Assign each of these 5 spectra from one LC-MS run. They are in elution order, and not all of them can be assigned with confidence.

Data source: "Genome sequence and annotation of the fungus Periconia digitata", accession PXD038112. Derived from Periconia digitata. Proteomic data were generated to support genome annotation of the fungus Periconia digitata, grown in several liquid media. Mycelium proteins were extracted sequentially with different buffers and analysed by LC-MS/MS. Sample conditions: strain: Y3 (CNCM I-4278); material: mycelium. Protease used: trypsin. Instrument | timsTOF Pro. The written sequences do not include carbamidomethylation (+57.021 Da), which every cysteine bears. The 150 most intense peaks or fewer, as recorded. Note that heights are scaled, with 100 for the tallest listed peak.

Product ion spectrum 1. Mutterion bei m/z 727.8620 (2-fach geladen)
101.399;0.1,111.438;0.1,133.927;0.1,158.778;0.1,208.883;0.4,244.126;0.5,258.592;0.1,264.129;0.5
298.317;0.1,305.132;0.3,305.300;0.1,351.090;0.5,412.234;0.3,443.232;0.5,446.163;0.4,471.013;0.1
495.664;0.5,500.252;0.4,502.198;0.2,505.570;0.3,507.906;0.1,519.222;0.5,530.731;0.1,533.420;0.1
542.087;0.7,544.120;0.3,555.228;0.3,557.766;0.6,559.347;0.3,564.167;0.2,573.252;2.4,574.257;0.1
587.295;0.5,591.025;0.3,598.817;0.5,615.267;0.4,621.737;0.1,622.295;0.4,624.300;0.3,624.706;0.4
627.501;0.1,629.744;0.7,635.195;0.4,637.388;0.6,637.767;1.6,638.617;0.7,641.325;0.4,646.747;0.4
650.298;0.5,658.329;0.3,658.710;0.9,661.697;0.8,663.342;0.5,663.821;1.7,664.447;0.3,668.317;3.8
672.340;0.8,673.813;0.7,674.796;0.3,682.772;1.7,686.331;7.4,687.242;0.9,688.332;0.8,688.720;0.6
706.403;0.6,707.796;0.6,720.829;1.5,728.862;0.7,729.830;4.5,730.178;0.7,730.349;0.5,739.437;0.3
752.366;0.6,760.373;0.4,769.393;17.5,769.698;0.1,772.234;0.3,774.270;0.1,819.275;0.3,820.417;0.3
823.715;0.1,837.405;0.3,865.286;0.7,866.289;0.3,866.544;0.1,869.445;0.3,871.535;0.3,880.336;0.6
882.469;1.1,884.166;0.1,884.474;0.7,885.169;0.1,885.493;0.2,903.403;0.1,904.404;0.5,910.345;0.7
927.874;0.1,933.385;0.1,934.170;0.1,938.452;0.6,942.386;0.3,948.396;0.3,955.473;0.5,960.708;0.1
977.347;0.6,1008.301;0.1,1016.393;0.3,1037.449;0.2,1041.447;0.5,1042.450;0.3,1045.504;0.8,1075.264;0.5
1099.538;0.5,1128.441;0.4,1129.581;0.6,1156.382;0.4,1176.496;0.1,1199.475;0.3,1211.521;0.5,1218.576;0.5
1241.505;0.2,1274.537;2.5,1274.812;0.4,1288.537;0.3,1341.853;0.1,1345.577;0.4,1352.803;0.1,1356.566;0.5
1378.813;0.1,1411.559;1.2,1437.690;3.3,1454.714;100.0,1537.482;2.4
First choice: EEADKIPATGPNGR - 60%
Matched peaks: 443.232 (y(4)), 500.252 (y(5)), 672.340 (y(7)), 769.393 (y(8)), 882.469 (y(9)), 598.817 (y(12)++), 663.342 (y(13)++), 573.252 (b(5)), 686.331 (b(6)), 955.473 (b(9)), 752.366 (y(8)-NH3), 668.317 (b(6)-H2O), 837.405 (b(8)-NH3), 938.452 (b(9)-NH3), 1454.714 (p), 574.257 (b(5) 13C)

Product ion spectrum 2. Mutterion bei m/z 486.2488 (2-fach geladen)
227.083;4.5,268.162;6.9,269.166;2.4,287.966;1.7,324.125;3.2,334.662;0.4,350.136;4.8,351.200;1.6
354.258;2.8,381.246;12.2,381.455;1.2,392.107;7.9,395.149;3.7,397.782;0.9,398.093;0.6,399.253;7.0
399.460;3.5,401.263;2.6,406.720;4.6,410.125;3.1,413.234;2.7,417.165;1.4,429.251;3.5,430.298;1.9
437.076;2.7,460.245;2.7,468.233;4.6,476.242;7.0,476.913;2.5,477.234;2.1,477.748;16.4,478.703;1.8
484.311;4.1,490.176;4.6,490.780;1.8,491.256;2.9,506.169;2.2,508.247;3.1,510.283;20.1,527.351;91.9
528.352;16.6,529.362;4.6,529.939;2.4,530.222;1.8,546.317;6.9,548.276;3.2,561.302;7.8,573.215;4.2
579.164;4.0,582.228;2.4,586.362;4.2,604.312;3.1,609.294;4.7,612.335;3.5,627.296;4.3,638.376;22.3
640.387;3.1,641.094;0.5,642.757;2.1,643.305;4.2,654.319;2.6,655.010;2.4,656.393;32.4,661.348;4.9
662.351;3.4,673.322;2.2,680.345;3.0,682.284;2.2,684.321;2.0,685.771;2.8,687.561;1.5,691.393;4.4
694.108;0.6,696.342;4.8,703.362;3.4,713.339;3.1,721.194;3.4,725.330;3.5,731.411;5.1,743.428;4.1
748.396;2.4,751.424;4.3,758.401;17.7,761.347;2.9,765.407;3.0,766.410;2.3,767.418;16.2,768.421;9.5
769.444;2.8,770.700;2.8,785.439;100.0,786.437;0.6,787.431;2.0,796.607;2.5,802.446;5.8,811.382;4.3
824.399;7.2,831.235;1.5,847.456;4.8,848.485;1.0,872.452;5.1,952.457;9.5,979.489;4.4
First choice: GEEEPGLLK - 90%
Molecular formula: C42H70N10O16
Calculated mass: 970.4971 Da
Precursor mass error: -14.5 ppm
Bond coverage: 4 of 8
Organism: Periconia digitata
Matched peaks: 430.298 (y(4)), 527.351 (y(5)), 656.393 (y(6)), 785.439 (y(7)), 638.376 (y(6)-H2O), 767.418 (y(7)-H2O), 477.748 (p-NH3++), 528.352 (y(5) 13C), 768.421 (y(7)-H2O 13C), 786.437 (y(7) 13C)

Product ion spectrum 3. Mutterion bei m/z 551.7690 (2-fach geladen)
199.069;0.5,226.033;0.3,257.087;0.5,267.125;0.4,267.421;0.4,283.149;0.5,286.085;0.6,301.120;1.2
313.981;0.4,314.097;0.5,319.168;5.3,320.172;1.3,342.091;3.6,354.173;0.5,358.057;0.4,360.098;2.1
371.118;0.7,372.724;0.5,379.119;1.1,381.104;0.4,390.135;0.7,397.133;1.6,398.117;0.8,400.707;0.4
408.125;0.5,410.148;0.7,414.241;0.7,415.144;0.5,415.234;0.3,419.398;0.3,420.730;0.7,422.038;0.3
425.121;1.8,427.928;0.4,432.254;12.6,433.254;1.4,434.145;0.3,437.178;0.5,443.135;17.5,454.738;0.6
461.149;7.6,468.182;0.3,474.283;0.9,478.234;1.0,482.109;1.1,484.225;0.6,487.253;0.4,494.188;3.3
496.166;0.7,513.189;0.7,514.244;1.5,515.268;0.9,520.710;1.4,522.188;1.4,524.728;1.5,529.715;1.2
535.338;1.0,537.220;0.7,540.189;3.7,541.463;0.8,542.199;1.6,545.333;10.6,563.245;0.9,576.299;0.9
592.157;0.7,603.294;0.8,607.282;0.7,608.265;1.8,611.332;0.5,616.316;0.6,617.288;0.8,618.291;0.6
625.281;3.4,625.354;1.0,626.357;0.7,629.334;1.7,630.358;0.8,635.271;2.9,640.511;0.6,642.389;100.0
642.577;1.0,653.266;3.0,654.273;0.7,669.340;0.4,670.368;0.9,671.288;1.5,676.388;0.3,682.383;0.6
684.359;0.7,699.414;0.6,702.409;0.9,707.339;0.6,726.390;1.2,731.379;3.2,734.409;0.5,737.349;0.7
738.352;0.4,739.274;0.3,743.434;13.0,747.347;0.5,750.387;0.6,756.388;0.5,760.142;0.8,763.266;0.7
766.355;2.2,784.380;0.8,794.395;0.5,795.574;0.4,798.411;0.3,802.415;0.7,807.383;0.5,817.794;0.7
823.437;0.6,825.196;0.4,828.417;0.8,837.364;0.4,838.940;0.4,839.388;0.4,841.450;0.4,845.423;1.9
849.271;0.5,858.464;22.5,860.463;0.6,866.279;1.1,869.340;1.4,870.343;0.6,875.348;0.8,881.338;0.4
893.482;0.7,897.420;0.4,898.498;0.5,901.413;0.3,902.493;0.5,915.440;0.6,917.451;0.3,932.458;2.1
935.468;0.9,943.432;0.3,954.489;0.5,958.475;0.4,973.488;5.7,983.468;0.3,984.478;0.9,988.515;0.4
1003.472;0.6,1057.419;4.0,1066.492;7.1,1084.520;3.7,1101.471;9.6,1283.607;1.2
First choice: EDDTPILGSR - 99%
Molecular formula: C45H75N13O19
Calculated mass: 1101.5302 Da
Precursor mass error: -6.1 ppm
Bond coverage: 7 of 9
Organism: Periconia digitata
Matched peaks: 319.168 (y(3)), 432.254 (y(4)), 545.333 (y(5)), 642.389 (y(6)), 743.434 (y(7)), 858.464 (y(8)), 973.488 (y(9)), 487.253 (y(9)++), 360.098 (b(3)), 461.149 (b(4)), 671.288 (b(6)), 414.241 (y(4)-H2O), 415.234 (y(4)-NH3), 625.354 (y(6)-NH3), 420.730 (y(8)-H2O++), 342.091 (b(3)-H2O), 443.135 (b(4)-H2O), 540.189 (b(5)-H2O), 653.266 (b(6)-H2O), 766.355 (b(7)-H2O), 320.172 (y(3) 13C), 433.254 (y(4) 13C), 626.357 (y(6)-NH3 13C), 654.273 (b(6)-H2O 13C)

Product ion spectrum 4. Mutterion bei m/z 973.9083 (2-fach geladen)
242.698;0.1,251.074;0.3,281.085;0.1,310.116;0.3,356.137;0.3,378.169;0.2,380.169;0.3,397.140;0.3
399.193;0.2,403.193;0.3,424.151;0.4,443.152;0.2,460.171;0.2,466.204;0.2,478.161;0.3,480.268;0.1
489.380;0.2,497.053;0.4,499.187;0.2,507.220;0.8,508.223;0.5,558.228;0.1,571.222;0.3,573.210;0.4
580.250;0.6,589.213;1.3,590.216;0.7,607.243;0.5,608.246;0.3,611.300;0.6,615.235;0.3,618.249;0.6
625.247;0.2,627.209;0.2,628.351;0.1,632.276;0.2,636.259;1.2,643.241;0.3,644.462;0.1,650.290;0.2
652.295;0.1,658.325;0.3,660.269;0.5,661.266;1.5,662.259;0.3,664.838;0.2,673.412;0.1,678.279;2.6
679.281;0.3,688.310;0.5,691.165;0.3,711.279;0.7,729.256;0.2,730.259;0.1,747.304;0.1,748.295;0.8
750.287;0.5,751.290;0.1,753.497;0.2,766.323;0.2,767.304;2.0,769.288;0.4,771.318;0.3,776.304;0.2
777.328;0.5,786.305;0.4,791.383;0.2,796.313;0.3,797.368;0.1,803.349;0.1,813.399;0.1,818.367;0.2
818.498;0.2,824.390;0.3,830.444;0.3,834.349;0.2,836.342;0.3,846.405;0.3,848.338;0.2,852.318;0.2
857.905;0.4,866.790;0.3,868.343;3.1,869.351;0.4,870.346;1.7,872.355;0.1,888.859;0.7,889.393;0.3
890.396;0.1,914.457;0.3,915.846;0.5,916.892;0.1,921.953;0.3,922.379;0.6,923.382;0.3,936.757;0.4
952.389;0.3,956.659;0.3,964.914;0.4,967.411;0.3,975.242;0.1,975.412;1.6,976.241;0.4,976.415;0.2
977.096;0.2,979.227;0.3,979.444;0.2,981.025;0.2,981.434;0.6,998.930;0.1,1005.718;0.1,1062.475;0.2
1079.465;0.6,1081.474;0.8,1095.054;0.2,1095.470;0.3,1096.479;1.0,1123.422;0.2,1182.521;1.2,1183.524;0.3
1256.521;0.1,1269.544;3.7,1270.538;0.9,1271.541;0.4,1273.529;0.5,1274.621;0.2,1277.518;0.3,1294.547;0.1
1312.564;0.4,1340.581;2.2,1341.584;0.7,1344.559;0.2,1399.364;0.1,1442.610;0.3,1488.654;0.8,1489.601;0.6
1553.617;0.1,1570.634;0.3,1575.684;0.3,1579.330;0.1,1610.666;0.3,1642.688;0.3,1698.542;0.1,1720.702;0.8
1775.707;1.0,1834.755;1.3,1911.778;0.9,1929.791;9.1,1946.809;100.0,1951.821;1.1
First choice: NGGGSSFASSNITMEEACK - 90%
Molecular formula: C77H123N23O32S2
Calculated mass: 1945.8146 Da
Precursor mass error: -6.4 ppm
Bond coverage: 11 of 18
Organism: Periconia digitata
Matched peaks: 507.220 (y(4)), 636.259 (y(5)), 767.304 (y(6)), 868.343 (y(7)), 981.434 (y(8)), 1095.470 (y(9)), 1182.521 (y(10)), 1269.544 (y(11)), 1340.581 (y(12)), 916.892 (y(18)++), 460.171 (b(6)), 607.243 (b(7)), 678.279 (b(8)), 1079.465 (b(12)), 618.249 (y(5)-H2O), 750.287 (y(6)-NH3), 443.152 (b(6)-NH3), 660.269 (b(8)-H2O), 661.266 (b(8)-NH3), 747.304 (b(9)-H2O), 748.295 (b(9)-NH3), 834.349 (b(10)-H2O), 1294.547 (b(14)-NH3), 650.290 (a(8)), 964.914 (p-H2O++), 1946.809 (p), 508.223 (y(4) 13C), 608.246 (b(7) 13C), 679.281 (b(8) 13C), 751.290 (y(6)-NH3 13C), 869.351 (y(7) 13C), 1183.524 (y(10) 13C), 1270.538 (y(11) 13C), 1271.541 (y(11) 13C2), 1341.584 (y(12) 13C)

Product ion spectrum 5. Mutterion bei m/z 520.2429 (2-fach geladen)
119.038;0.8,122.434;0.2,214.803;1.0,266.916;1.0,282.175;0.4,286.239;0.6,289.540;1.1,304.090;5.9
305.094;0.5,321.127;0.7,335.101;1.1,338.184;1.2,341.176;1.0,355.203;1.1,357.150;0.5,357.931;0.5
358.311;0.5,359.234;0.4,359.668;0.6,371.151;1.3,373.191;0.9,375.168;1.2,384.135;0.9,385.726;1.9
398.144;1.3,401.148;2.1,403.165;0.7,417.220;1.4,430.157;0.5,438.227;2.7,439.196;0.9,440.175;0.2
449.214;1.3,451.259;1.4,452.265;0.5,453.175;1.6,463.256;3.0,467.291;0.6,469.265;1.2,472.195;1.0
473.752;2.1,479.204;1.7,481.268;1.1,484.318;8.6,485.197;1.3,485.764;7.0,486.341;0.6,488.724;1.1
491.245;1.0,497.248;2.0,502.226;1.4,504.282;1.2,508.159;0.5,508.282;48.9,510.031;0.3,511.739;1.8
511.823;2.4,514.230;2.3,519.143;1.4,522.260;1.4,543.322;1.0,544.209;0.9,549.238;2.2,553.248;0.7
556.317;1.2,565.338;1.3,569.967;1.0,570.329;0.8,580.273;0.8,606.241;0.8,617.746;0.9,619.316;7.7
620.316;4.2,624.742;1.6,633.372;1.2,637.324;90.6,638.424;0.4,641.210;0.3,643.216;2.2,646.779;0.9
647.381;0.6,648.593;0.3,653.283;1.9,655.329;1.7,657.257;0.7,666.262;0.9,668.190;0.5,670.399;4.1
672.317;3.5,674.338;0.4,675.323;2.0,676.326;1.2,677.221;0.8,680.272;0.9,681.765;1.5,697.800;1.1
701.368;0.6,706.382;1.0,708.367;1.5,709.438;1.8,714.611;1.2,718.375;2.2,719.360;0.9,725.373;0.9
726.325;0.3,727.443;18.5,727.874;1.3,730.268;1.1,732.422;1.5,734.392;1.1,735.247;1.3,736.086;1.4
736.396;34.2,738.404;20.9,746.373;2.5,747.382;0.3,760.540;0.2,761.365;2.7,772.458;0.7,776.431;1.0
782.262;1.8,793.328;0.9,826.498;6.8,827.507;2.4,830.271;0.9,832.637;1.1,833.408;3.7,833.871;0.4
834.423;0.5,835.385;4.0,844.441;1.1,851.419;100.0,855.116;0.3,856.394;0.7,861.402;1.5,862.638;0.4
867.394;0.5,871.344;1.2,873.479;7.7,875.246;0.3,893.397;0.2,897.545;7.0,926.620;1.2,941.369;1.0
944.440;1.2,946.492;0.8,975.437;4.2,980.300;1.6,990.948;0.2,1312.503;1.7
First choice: GMDVEGIYR - 99%
Molecular formula: C44H70N12O15S
Calculated mass: 1038.4804 Da
Precursor mass error: -8.8 ppm
Bond coverage: 6 of 8
Organism: Periconia digitata
Matched peaks: 338.184 (y(2)), 451.259 (y(3)), 508.282 (y(4)), 637.324 (y(5)), 736.396 (y(6)), 851.419 (y(7)), 304.090 (b(3)), 403.165 (b(4)), 619.316 (y(5)-H2O), 718.375 (y(6)-H2O), 719.360 (y(6)-NH3), 833.408 (y(7)-H2O), 375.168 (a(4)), 511.739 (p-NH3++), 305.094 (b(3) 13C), 452.265 (y(3) 13C), 620.316 (y(5)-H2O 13C)